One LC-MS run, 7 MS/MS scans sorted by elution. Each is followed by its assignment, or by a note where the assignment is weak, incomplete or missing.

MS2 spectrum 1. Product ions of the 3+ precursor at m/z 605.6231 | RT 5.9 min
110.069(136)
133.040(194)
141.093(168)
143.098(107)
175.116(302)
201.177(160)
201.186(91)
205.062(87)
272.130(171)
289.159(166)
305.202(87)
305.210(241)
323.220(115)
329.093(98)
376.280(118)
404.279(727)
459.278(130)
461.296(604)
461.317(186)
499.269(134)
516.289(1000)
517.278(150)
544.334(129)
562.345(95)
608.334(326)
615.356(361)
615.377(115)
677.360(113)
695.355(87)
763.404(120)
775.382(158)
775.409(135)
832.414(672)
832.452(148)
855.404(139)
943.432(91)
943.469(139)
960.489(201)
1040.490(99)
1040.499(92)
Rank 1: [iTRAQ8plex]-VGM[Oxidation]SC[Carbamidomethyl]QGC[Carbamidomethyl]VGAVNR (confident)
Precursor mass error: -3.6 ppm
Fragment matches:
110.069(136) ?
133.040(194) ?
141.093(168) ?
143.098(107) ?
175.116(302) y1
201.177(160) ?
201.186(91) ?
205.062(87) internal-GM[Oxidation]
272.130(171) y2-NH3
289.159(166) y2
305.202(87) ?
305.210(241) intact tag
323.220(115) ?
329.093(98) ?
376.280(118) a1
404.279(727) b1
459.278(130) ?
461.296(604) b2
461.317(186) ?
499.269(134) y5-NH3
516.289(1000) y5
517.278(150) ?
544.334(129) b3-CH4SO
562.345(95) ?
608.334(326) b3
615.356(361) y6
615.377(115) ?
677.360(113) b4-H2O
695.355(87) b4
763.404(120) ?
775.382(158) y7
775.409(135) ?
832.414(672) y8
832.452(148) ?
855.404(139) b5
943.432(91) y9-NH3
943.469(139) ?
960.489(201) ?
1040.490(99) b7
1040.499(92) ?

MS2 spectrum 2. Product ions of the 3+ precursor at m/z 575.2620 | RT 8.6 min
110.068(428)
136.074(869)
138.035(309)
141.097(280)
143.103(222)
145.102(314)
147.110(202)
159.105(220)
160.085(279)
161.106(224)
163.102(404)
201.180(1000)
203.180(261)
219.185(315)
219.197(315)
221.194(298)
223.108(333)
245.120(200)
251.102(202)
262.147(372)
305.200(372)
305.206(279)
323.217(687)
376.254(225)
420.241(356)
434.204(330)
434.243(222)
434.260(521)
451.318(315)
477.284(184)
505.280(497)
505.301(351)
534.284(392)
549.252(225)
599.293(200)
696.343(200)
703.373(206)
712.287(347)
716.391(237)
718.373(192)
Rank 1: [iTRAQ8plex]-EAAASYDYDGDSR (fairly confident)
Precursor mass error: +0.1 ppm
Fragment matches:
110.068(428) ?
136.074(869) Imm-Y
138.035(309) ?
141.097(280) ?
143.103(222) ?
145.102(314) ?
147.110(202) ?
159.105(220) ?
160.085(279) ?
161.106(224) ?
163.102(404) ?
201.180(1000) ?
203.180(261) ?
219.185(315) ?
219.197(315) ?
221.194(298) ?
223.108(333) ?
245.120(200) y2-NH3
251.102(202) ?
262.147(372) y2
305.200(372) ?
305.206(279) ?
323.217(687) ?
376.254(225) ?
420.241(356) ?
434.204(330) y4
434.243(222) ?
434.260(521) b1
451.318(315) ?
477.284(184) ?
505.280(497) ?
505.301(351) b2
534.284(392) ?
549.252(225) ?
599.293(200) ?
696.343(200) ?
703.373(206) ?
712.287(347) y6
716.391(237) b5-H2O
718.373(192) ?

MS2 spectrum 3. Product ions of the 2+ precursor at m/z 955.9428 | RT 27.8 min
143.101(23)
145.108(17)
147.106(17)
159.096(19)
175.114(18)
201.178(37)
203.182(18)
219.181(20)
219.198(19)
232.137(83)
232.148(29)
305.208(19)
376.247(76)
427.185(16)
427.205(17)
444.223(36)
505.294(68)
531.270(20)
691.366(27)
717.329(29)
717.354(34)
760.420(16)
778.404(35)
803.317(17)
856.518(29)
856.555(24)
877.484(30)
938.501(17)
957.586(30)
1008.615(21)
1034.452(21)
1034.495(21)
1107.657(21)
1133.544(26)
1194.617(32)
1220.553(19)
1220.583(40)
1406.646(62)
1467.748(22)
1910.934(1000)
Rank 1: [iTRAQ8plex]-AEWSVTSEWSPDGR (confident)
Precursor mass error: -21.1 ppm
Fragment matches:
143.101(23) ?
145.108(17) ?
147.106(17) ?
159.096(19) ?
175.114(18) ?
201.178(37) ?
203.182(18) ?
219.181(20) ?
219.198(19) ?
232.137(83) y2
232.148(29) ?
305.208(19) ?
376.247(76) b1
427.185(16) y4-NH3
427.205(17) ?
444.223(36) y4
505.294(68) b2
531.270(20) ?
691.366(27) b3
717.329(29) y6
717.354(34) ?
760.420(16) ?
778.404(35) b4
803.317(17) ?
856.518(29) ?
856.555(24) ?
877.484(30) b5
938.501(17) ?
957.586(30) ?
1008.615(21) ?
1034.452(21) y9
1034.495(21) ?
1107.657(21) ?
1133.544(26) y10
1194.617(32) b8
1220.553(19) y11
1220.583(40) ?
1406.646(62) y12
1467.748(22) ?
1910.934(1000) ?

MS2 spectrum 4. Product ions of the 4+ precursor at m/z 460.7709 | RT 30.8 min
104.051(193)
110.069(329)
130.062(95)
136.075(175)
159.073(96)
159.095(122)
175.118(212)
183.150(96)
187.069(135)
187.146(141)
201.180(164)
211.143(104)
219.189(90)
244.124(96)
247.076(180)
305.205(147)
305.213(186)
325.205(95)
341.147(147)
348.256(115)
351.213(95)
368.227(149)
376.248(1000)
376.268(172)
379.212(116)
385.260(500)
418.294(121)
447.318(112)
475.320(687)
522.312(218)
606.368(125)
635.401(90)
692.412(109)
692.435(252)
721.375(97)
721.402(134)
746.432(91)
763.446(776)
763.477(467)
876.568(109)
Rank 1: [iTRAQ8plex]-AVMDAATIAGLHPLR (confident)
Precursor mass error: +10.9 ppm
Fragment matches:
104.051(193) Imm-M
110.069(329) Imm-H
130.062(95) ?
136.075(175) ?
159.073(96) ?
159.095(122) ?
175.118(212) y1
183.150(96) internal-PL-CO
187.069(135) internal-DA
187.146(141) ?
201.180(164) ?
211.143(104) internal-PL
219.189(90) ?
244.124(96) ?
247.076(180) internal-MD
305.205(147) ?
305.213(186) intact tag
325.205(95) ?
341.147(147) ?
348.256(115) a1
351.213(95) ?
368.227(149) y3-NH3
376.248(1000) b1
376.268(172) ?
379.212(116) ?
385.260(500) y3
418.294(121) ?
447.318(112) a2
475.320(687) b2
522.312(218) y4
606.368(125) b3
635.401(90) y5
692.412(109) y6
692.435(252) ?
721.375(97) b4
721.402(134) ?
746.432(91) y7-NH3
763.446(776) y7
763.477(467) ?
876.568(109) ?

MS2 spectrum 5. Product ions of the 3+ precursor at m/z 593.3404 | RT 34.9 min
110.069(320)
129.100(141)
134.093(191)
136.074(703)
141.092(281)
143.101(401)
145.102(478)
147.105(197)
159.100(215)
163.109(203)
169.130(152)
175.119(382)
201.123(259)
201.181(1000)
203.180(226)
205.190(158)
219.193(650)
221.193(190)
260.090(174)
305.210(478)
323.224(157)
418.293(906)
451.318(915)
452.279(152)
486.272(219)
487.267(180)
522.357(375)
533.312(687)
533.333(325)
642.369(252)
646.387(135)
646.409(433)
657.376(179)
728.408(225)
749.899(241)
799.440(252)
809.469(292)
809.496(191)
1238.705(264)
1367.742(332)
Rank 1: [iTRAQ8plex]-LDIYVAAAGISPQR (confident)
Precursor mass error: -2.7 ppm
Fragment matches:
110.069(320) ?
129.100(141) ?
134.093(191) ?
136.074(703) Imm-Y
141.092(281) ?
143.101(401) ?
145.102(478) ?
147.105(197) ?
159.100(215) ?
163.109(203) ?
169.130(152) ?
175.119(382) y1
201.123(259) ?
201.181(1000) ?
203.180(226) ?
205.190(158) ?
219.193(650) ?
221.193(190) ?
260.090(174) ?
305.210(478) ?
323.224(157) ?
418.293(906) b1
451.318(915) ?
452.279(152) ?
486.272(219) ?
487.267(180) y4
522.357(375) ?
533.312(687) ?
533.333(325) b2
642.369(252) ?
646.387(135) ?
646.409(433) b3
657.376(179) y6
728.408(225) y7
749.899(241) ?
799.440(252) y8
809.469(292) b4
809.496(191) ?
1238.705(264) ?
1367.742(332) ?

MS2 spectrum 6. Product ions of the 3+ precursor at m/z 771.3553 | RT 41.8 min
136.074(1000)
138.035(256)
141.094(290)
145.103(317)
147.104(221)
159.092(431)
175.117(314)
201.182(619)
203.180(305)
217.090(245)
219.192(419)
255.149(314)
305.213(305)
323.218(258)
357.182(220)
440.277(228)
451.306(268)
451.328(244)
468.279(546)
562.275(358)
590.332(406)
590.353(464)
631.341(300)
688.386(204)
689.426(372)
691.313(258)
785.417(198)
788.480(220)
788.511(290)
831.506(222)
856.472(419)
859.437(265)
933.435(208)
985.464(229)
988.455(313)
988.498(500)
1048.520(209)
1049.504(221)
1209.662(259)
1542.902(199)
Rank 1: [iTRAQ8plex]-YYGGNEYIDEIENLC[Carbamidomethyl]R (confident)
Precursor mass error: -12.7 ppm
Fragment matches:
136.074(1000) Imm-Y
138.035(256) ?
141.094(290) ?
145.103(317) ?
147.104(221) ?
159.092(431) ?
175.117(314) y1
201.182(619) ?
203.180(305) ?
217.090(245) ?
219.192(419) ?
255.149(314) ?
305.213(305) intact tag
323.218(258) ?
357.182(220) ?
440.277(228) a1
451.306(268) ?
451.328(244) ?
468.279(546) b1
562.275(358) y4
590.332(406) ?
590.353(464) ?
631.341(300) b2
688.386(204) ?
689.426(372) ?
691.313(258) y5
785.417(198) ?
788.480(220) ?
788.511(290) ?
831.506(222) ?
856.472(419) ?
859.437(265) b5
933.435(208) y7
985.464(229) ?
988.455(313) b6
988.498(500) ?
1048.520(209) ?
1049.504(221) ?
1209.662(259) ?
1542.902(199) ?

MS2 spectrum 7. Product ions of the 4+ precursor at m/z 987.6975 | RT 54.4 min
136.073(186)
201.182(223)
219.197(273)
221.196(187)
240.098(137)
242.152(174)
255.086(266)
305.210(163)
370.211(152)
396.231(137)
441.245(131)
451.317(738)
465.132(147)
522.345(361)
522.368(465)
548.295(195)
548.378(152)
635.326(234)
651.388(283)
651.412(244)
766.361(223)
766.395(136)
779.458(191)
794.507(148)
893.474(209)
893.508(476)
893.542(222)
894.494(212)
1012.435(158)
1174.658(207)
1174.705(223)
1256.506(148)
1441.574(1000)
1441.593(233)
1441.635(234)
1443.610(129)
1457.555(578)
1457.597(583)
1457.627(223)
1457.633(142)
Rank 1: [iTRAQ8plex]-TNDMMDDENALLQQALAMSM[Oxidation]DDPAINQEAK[iTRAQ8plex] (tentative); or [iTRAQ8plex]-TNDMMDDENALLQQALAM[Oxidation]SMDDPAINQEAK[iTRAQ8plex] (tentative)
Fragment matches, taking the likeliest candidate:
136.073(186) ?
201.182(223) ?
219.197(273) ?
221.196(187) ?
240.098(137) ?
242.152(174) ?
255.086(266) ?
305.210(163) intact tag
370.211(152) ?
396.231(137) ?
441.245(131) internal-LQQA
451.317(738) y1
465.132(147) ?
522.345(361) y2
522.368(465) ?
548.295(195) ?
548.378(152) ?
635.326(234) b3
651.388(283) y3
651.412(244) ?
766.361(223) b4
766.395(136) ?
779.458(191) y4
794.507(148) ?
893.474(209) ?
893.508(476) y5
893.542(222) ?
894.494(212) ?
1012.435(158) b6
1174.658(207) y8
1174.705(223) ?
1256.506(148) b8
1441.574(1000) ?
1441.593(233) b10
1441.635(234) ?
1443.610(129) ?
1457.555(578) ?
1457.597(583) ?
1457.627(223) ?
1457.633(142) ?

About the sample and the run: The sample under study is from Arachis hypogaea. Experimental condition: run type: fraction series; material: shell; extract: high-pH reversed-phase peptide fraction; itraq channels: mixed treatment conditions. Peptides were generated by digestion with trypsin. Recorded on TripleTOF 5600.